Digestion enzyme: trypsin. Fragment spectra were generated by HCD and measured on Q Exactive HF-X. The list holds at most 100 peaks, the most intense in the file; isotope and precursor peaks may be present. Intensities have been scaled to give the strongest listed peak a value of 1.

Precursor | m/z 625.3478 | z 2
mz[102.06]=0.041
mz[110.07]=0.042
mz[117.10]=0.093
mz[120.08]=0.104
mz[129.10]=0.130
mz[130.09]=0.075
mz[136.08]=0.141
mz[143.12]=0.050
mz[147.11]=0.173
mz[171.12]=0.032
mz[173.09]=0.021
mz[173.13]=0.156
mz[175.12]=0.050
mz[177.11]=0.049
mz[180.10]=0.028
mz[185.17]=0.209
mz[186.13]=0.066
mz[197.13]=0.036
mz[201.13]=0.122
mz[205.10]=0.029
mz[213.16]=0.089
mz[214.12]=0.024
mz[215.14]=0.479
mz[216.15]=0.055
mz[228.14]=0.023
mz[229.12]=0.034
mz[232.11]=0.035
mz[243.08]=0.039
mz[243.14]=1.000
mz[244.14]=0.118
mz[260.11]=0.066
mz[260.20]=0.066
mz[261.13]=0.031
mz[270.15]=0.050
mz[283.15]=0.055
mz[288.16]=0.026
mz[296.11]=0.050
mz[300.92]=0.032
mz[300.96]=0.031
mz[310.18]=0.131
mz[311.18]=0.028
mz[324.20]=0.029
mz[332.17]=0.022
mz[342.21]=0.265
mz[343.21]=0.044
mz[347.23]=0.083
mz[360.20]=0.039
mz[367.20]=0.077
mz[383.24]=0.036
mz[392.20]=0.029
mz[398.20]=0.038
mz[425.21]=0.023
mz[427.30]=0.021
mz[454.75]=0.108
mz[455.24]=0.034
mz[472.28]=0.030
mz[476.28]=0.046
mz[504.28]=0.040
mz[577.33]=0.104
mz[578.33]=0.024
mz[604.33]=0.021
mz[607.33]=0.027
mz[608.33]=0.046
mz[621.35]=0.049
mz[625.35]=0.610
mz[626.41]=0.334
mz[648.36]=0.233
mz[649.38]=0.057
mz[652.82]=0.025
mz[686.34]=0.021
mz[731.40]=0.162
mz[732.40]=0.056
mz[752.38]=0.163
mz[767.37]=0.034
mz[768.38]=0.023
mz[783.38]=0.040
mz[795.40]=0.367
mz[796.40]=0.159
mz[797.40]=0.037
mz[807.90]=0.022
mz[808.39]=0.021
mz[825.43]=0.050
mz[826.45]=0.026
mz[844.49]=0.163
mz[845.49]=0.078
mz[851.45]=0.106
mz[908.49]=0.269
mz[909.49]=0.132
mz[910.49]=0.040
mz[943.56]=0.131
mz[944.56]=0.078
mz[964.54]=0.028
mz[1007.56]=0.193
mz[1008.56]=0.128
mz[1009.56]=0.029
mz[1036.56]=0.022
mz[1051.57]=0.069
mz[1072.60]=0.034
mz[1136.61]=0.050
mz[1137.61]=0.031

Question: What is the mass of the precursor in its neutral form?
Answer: 1248.681 Da, the result of (m/z minus 1.00728) times 2.

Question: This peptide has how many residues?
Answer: 11 residues long.

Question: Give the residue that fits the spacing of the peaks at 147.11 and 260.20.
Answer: The two peaks differ by 113.09; this matches leucine or isoleucine (L/I), residue mass 113.08.

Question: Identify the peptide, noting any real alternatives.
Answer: LEVIM[Oxidation]ATESLK
Probability correct: 0.99

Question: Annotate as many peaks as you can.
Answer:
  102.06 imm E
  129.10 y1-H2O
  130.09 y1-NH3
  147.11 y1
  173.09 internal AT
  173.13 internal SL-CO
  185.17 internal VI-CO
  201.13 internal SL
  213.16 internal VI
  215.14 a2
  216.15 a2 iso1
  229.12 internal EV
  243.14 b2
  244.14 b2 iso1
  260.20 y2
  261.13 internal IM[Oxidation]
  324.20 b3-H2O
  332.17 internal IM[Oxidation]A
  342.21 b3
  343.21 b3 iso1
  347.23 y3
  360.20 internal VIM[Oxidation]
  398.20 y7 2+
  454.75 y8 2+
  472.28 y9-CH4SO 2+
  476.28 y4
  504.28 y9 2+
  577.33 y5
  578.33 y5 iso1
  648.36 y6
  731.40 y7-CH4SO
  732.40 y7-CH4SO iso1
  795.40 y7
  796.40 y7 iso1
  797.40 y7 iso2
  844.49 y8-CH4SO
  845.49 y8-CH4SO iso1
  908.49 y8
  909.49 y8 iso1
  910.49 y8 iso2
  943.56 y9-CH4SO
  944.56 y9-CH4SO iso1
  1007.56 y9
  1008.56 y9 iso1
  1009.56 y9 iso2
  1072.60 y10-CH4SO

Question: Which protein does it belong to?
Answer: Protein translocase subunit SecA (secA, A0AAW9JZ44, Carnobacterium maltaromaticum), residues 616 to 626.

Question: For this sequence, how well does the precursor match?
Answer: The error is +14.0 ppm, given a calculated m/z of 625.3390.